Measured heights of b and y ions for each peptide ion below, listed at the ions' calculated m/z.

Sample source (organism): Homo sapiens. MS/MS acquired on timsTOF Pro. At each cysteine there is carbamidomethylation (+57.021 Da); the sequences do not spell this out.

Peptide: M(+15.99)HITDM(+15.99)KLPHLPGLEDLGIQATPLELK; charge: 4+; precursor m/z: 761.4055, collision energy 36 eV
pico 260.197 intens. 109 "y(2)"
pico 285.102 intens. 76 "b(2)"
pico 300.192 intens. 230 "y(5)²⁺"
pico 389.239 intens. 147 "y(3)"
pico 398.186 intens. 62 "b(3)"
pico 499.233 intens. 161 "b(4)"
pico 502.324 intens. 112 "y(4)"
pico 506.806 intens. 195 "y(9)²⁺"
pico 591.858 intens. 123 "y(11)²⁺"
pico 599.376 intens. 999 "y(5)"
pico 614.260 intens. 95 "b(5)"
pico 618.797 intens. 195 "b(10)²⁺"
pico 675.339 intens. 197 "b(11)²⁺"
pico 700.424 intens. 154 "y(6)"
pico 723.865 intens. 130 "b(12)²⁺"
pico 752.376 intens. 78 "b(13)²⁺"
pico 761.296 intens. 24 "b(6)"
pico 771.461 intens. 301 "y(7)"
pico 808.918 intens. 223 "b(14)²⁺"
pico 873.439 intens. 157 "b(15)²⁺"
pico 889.391 intens. 52 "b(7)"
pico 899.520 intens. 228 "y(8)"
pico 930.953 intens. 259 "b(16)²⁺"
pico 987.495 intens. 24 "b(17)²⁺"
pico 1002.475 intens. 57 "b(8)"
pico 1012.604 intens. 164 "y(9)"
pico 1016.006 intens. 192 "b(18)²⁺"
pico 1069.625 intens. 83 "y(10)"
pico 1072.548 intens. 112 "b(19)²⁺"
pico 1136.577 intens. 69 "b(20)²⁺"
pico 1327.688 intens. 93 "b(24)²⁺"
pico 1349.670 intens. 59 "b(11)"

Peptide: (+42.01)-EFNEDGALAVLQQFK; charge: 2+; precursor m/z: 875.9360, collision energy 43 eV
pico 294.181 intens. 564 "y(2)"
pico 319.129 intens. 382 "b(2)"
pico 422.240 intens. 165 "y(3)"
pico 433.172 intens. 341 "b(3)"
pico 550.298 intens. 435 "y(4)"
pico 562.214 intens. 511 "b(4)"
pico 663.382 intens. 999 "y(5)"
pico 677.241 intens. 494 "b(5)"
pico 734.263 intens. 382 "b(6)"
pico 762.451 intens. 441 "y(6)"
pico 805.300 intens. 347 "b(7)"
pico 833.488 intens. 787 "y(7)"
pico 918.384 intens. 147 "b(8)"
pico 946.572 intens. 582 "y(8)"
pico 989.421 intens. 306 "b(9)"
pico 1017.609 intens. 153 "y(9)"
pico 1074.631 intens. 123 "y(10)"
pico 1088.490 intens. 129 "b(10)"
pico 1189.658 intens. 335 "y(11)"
pico 1318.700 intens. 135 "y(12)"
pico 1432.743 intens. 129 "y(13)"

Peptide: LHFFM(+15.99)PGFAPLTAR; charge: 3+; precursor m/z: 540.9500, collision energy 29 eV
pico 251.150 intens. 154 "b(2)"
pico 279.174 intens. 215 "y(5)²⁺"
pico 314.692 intens. 175 "y(6)²⁺"
pico 346.665 intens. 147 "b(5)²⁺"
pico 347.204 intens. 50 "y(3)"
pico 395.191 intens. 220 "b(6)²⁺"
pico 398.219 intens. 329 "b(3)"
pico 423.702 intens. 151 "b(7)²⁺"
pico 460.288 intens. 244 "y(4)"
pico 497.236 intens. 147 "b(8)²⁺"
pico 545.287 intens. 336 "b(4)"
pico 557.341 intens. 999 "y(5)"
pico 628.378 intens. 383 "y(6)"
pico 692.323 intens. 246 "b(5)"
pico 775.446 intens. 78 "y(7)"
pico 832.468 intens. 144 "y(8)"
pico 846.397 intens. 140 "b(7)"
pico 929.520 intens. 78 "y(9)"
pico 993.465 intens. 137 "b(8)"
pico 1064.502 intens. 85 "b(9)"

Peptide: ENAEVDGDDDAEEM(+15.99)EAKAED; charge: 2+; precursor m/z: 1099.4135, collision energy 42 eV
pico 244.093 intens. 472 "b(2)"
pico 315.130 intens. 463 "b(3)"
pico 334.124 intens. 227 "y(3)"
pico 444.173 intens. 436 "b(4)"
pico 462.219 intens. 999 "y(4)"
pico 533.257 intens. 581 "y(5)"
pico 543.241 intens. 818 "b(5)"
pico 658.268 intens. 590 "b(6)"
pico 662.299 intens. 418 "y(6)"
pico 715.289 intens. 518 "b(7)"
pico 809.335 intens. 427 "y(7)"
pico 830.316 intens. 445 "b(8)"
pico 938.377 intens. 281 "y(8)"
pico 945.343 intens. 654 "b(9)"
pico 1067.420 intens. 336 "y(9)"
pico 1131.407 intens. 481 "b(11)"
pico 1138.457 intens. 100 "y(10)"
pico 1253.484 intens. 463 "y(11)"
pico 1260.450 intens. 91 "b(12)"
pico 1368.511 intens. 409 "y(12)"
pico 1540.559 intens. 100 "y(14)"
pico 1655.586 intens. 227 "y(15)"

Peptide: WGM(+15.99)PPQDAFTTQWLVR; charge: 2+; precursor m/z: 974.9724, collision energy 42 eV
pico 244.108 intens. 697 "b(2)"
pico 391.143 intens. 999 "b(3)"
pico 488.196 intens. 644 "b(4)"
pico 573.351 intens. 670 "y(4)"
pico 701.409 intens. 276 "y(5)"
pico 713.308 intens. 500 "b(6)"
pico 802.457 intens. 276 "y(6)"
pico 899.372 intens. 710 "b(8)"
pico 903.505 intens. 486 "y(7)"
pico 1050.573 intens. 855 "y(8)"
pico 1121.610 intens. 145 "y(9)"
pico 1236.637 intens. 631 "y(10)"
pico 1558.801 intens. 408 "y(13)"

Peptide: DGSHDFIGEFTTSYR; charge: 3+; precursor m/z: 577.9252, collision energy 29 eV
pico 338.182 intens. 363 "y(2)"
pico 387.693 intens. 513 "y(6)²⁺"
pico 397.147 intens. 335 "b(4)"
pico 415.177 intens. 75 "b(8)²⁺"
pico 425.214 intens. 547 "y(3)"
pico 479.699 intens. 547 "b(9)²⁺"
pico 512.174 intens. 212 "b(5)"
pico 526.262 intens. 821 "y(4)"
pico 553.233 intens. 534 "b(10)²⁺"
pico 603.757 intens. 397 "b(11)²⁺"
pico 627.310 intens. 999 "y(5)"
pico 659.242 intens. 609 "b(6)"
pico 772.326 intens. 260 "b(7)"
pico 774.378 intens. 588 "y(6)"
pico 829.348 intens. 370 "b(8)"
pico 903.421 intens. 150 "y(7)"
pico 958.390 intens. 554 "b(9)"
pico 960.442 intens. 417 "y(8)"

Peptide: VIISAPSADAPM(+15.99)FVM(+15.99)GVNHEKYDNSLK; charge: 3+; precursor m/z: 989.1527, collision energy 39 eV
pico 213.160 intens. 283 "b(2)"
pico 326.244 intens. 362 "b(3)"
pico 347.229 intens. 511 "y(3)"
pico 413.276 intens. 212 "b(4)"
pico 484.313 intens. 220 "b(5)"
pico 581.366 intens. 401 "b(6)"
pico 668.398 intens. 456 "b(7)"
pico 854.462 intens. 79 "b(9)"
pico 867.457 intens. 252 "y(7)"
pico 925.499 intens. 252 "b(10)"
pico 1114.012 intens. 87 "y(19)²⁺"
pico 1114.048 intens. 330 "b(21)²⁺"
pico 1193.046 intens. 645 "y(21)²⁺"
pico 1241.573 intens. 999 "y(22)²⁺"
pico 1247.601 intens. 197 "y(10)"
pico 1320.607 intens. 488 "y(24)²⁺"
pico 1346.670 intens. 205 "y(11)"

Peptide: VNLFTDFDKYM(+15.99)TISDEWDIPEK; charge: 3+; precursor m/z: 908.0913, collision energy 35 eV
pico 214.119 intens. 459 "b(2)"
pico 276.155 intens. 315 "y(2)"
pico 327.203 intens. 664 "b(3)"
pico 373.208 intens. 999 "y(3)"
pico 474.271 intens. 521 "b(4)"
pico 486.292 intens. 579 "y(4)"
pico 559.754 intens. 296 "y(9)²⁺"
pico 575.319 intens. 244 "b(5)"
pico 601.319 intens. 182 "y(5)"
pico 616.296 intens. 378 "y(10)²⁺"
pico 622.303 intens. 282 "b(10)²⁺"
pico 666.820 intens. 311 "y(11)²⁺"
pico 690.346 intens. 291 "b(6)"
pico 695.821 intens. 588 "b(11)²⁺"
pico 740.337 intens. 306 "y(12)²⁺"
pico 746.345 intens. 282 "b(12)²⁺"
pico 787.398 intens. 249 "y(6)"
pico 802.887 intens. 368 "b(13)²⁺"
pico 821.869 intens. 163 "y(13)²⁺"
pico 837.414 intens. 349 "b(7)"
pico 846.403 intens. 330 "b(14)²⁺"
pico 885.916 intens. 277 "y(14)²⁺"
pico 903.916 intens. 239 "b(15)²⁺"
pico 916.441 intens. 373 "y(7)"
pico 943.430 intens. 359 "y(15)²⁺"
pico 952.441 intens. 48 "b(8)"
pico 968.438 intens. 234 "b(16)²⁺"
pico 1016.964 intens. 210 "y(16)²⁺"
pico 1031.468 intens. 315 "y(8)"
pico 1061.477 intens. 124 "b(17)²⁺"
pico 1074.478 intens. 229 "y(17)²⁺"
pico 1080.536 intens. 201 "b(9)"
pico 1118.500 intens. 306 "y(9)"
pico 1118.991 intens. 445 "b(18)²⁺"
pico 1125.001 intens. 702 "y(18)²⁺"
pico 1175.533 intens. 373 "b(19)²⁺"
pico 1198.536 intens. 492 "y(19)²⁺"
pico 1231.584 intens. 268 "y(10)"
pico 1255.078 intens. 306 "y(20)²⁺"
pico 1312.099 intens. 167 "y(21)²⁺"
pico 1332.632 intens. 339 "y(11)"
pico 1390.635 intens. 296 "b(11)"

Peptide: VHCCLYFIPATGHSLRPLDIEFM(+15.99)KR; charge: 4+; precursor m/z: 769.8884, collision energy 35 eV
pico 237.135 intens. 540 "b(2)"
pico 279.102 intens. 573 "b(4)²⁺"
pico 335.644 intens. 647 "b(5)²⁺"
pico 397.165 intens. 295 "b(3)"
pico 417.175 intens. 999 "b(6)²⁺"
pico 420.226 intens. 549 "y(6)²⁺"
pico 490.710 intens. 590 "b(7)²⁺"
pico 557.196 intens. 352 "b(4)"
pico 597.318 intens. 229 "y(4)"
pico 660.858 intens. 655 "y(10)²⁺"
pico 670.280 intens. 778 "b(5)"
pico 760.916 intens. 385 "y(12)²⁺"
pico 829.446 intens. 581 "y(13)²⁺"
pico 833.343 intens. 606 "b(6)"
pico 839.444 intens. 98 "y(6)"
pico 857.956 intens. 467 "y(14)²⁺"
pico 908.480 intens. 606 "y(15)²⁺"
pico 943.999 intens. 442 "y(16)²⁺"
pico 980.412 intens. 770 "b(7)"
pico 992.525 intens. 925 "y(17)²⁺"
pico 1049.067 intens. 393 "y(18)²⁺"
pico 1093.496 intens. 197 "b(8)"
pico 1122.602 intens. 590 "y(19)²⁺"
pico 1164.608 intens. 237 "y(9)"
pico 1204.133 intens. 401 "y(20)²⁺"

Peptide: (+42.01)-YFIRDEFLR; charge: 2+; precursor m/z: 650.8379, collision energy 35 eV
pico 288.203 intens. 485 "y(2)"
pico 353.150 intens. 561 "b(2)"
pico 435.271 intens. 812 "y(3)"
pico 466.234 intens. 532 "b(3)"
pico 564.314 intens. 999 "y(4)"
pico 622.335 intens. 58 "b(4)"
pico 679.341 intens. 549 "y(5)"
pico 737.362 intens. 497 "b(5)"
pico 835.442 intens. 567 "y(6)"
pico 866.404 intens. 549 "b(6)"
pico 1013.473 intens. 228 "b(7)"
pico 1126.557 intens. 216 "b(8)"

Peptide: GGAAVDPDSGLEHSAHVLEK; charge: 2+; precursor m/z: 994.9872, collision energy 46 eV
pico 186.087 intens. 126 "b(3)"
pico 257.124 intens. 661 "b(4)"
pico 276.155 intens. 257 "y(2)"
pico 356.193 intens. 781 "b(5)"
pico 389.239 intens. 929 "y(3)"
pico 471.220 intens. 999 "b(6)"
pico 488.308 intens. 357 "y(4)"
pico 568.273 intens. 194 "b(7)"
pico 625.367 intens. 337 "y(5)"
pico 683.299 intens. 305 "b(8)"
pico 696.404 intens. 344 "y(6)"
pico 770.332 intens. 237 "b(9)"
pico 783.436 intens. 355 "y(7)"
pico 827.353 intens. 131 "b(10)"
pico 920.495 intens. 298 "y(8)"
pico 940.437 intens. 196 "b(11)"
pico 1049.537 intens. 305 "y(9)"
pico 1069.480 intens. 146 "b(12)"
pico 1162.621 intens. 161 "y(10)"
pico 1206.539 intens. 54 "b(13)"
pico 1219.643 intens. 109 "y(11)"
pico 1293.571 intens. 83 "b(14)"
pico 1306.675 intens. 387 "y(12)"
pico 1364.608 intens. 115 "b(15)"
pico 1421.702 intens. 24 "y(13)"
pico 1501.667 intens. 22 "b(16)"
pico 1518.755 intens. 155 "y(14)"
pico 1600.735 intens. 26 "b(17)"
pico 1633.782 intens. 113 "y(15)"

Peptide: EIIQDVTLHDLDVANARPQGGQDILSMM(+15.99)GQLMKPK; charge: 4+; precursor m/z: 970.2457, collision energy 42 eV
pico 243.134 intens. 551 "b(2)"
pico 244.166 intens. 712 "y(2)"
pico 356.218 intens. 689 "b(3)"
pico 372.261 intens. 953 "y(3)"
pico 401.236 intens. 620 "y(7)²⁺"
pico 484.277 intens. 126 "b(4)"
pico 503.301 intens. 471 "y(4)"
pico 540.274 intens. 723 "y(9)²⁺"
pico 583.790 intens. 620 "y(10)²⁺"
pico 599.304 intens. 264 "b(5)"
pico 616.385 intens. 735 "y(5)"
pico 640.332 intens. 700 "y(11)²⁺"
pico 696.854 intens. 678 "b(12)²⁺"
pico 696.874 intens. 815 "y(12)²⁺"
pico 698.372 intens. 494 "b(6)"
pico 744.444 intens. 562 "y(6)"
pico 746.388 intens. 838 "b(13)²⁺"
pico 781.907 intens. 700 "b(14)²⁺"
pico 799.420 intens. 344 "b(7)"
pico 801.465 intens. 597 "y(7)"
pico 818.417 intens. 896 "y(14)²⁺"
pico 939.468 intens. 689 "y(17)²⁺"
pico 948.501 intens. 126 "y(8)"
pico 952.497 intens. 643 "b(17)²⁺"
pico 1049.563 intens. 310 "b(9)"
pico 1065.053 intens. 344 "b(19)²⁺"
pico 1122.074 intens. 792 "b(21)²⁺"
pico 1164.589 intens. 746 "b(10)"
pico 1166.573 intens. 586 "y(10)"
pico 1186.104 intens. 126 "b(22)²⁺"
pico 1194.103 intens. 758 "y(22)²⁺"
pico 1243.617 intens. 999 "b(23)²⁺"
pico 1243.637 intens. 827 "y(23)²⁺"
pico 1301.151 intens. 517 "y(24)²⁺"
pico 1356.701 intens. 597 "b(25)²⁺"
pico 1357.693 intens. 712 "y(25)²⁺"
pico 1392.701 intens. 138 "b(12)"
pico 1400.217 intens. 138 "b(26)²⁺"